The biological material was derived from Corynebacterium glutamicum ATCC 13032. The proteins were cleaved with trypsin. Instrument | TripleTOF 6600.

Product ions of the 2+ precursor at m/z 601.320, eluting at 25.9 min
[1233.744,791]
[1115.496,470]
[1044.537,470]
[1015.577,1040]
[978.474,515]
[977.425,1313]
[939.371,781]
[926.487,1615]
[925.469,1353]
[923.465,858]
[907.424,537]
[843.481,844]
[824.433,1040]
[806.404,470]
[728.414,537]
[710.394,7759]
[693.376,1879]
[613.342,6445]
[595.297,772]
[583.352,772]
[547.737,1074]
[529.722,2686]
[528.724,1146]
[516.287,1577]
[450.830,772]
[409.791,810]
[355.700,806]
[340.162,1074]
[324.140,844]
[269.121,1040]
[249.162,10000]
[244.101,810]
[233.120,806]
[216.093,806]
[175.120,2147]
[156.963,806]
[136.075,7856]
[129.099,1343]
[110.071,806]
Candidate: YITNPPGNAVR [0.99]
PTMs: none
Molecular formula: C53H84N16O16
Calculated monoisotopic mass: 1200.6251 Da
Explained intensity: 57%
Backbone bonds with an ion: 5 of 10
Organism: Corynebacterium glutamicum
Precursor neutral mass: 1200.625 Da
Order taken from the database: Y1-T3, G7-V10
Fragment matches: 136.075: Imm-Y | 175.120: y1 | 249.162: a2 | 340.162: int(PGNA) | 355.700: y7^2 | 516.287: y5 | 613.342: y6 | 710.394: y7 | 824.433: y8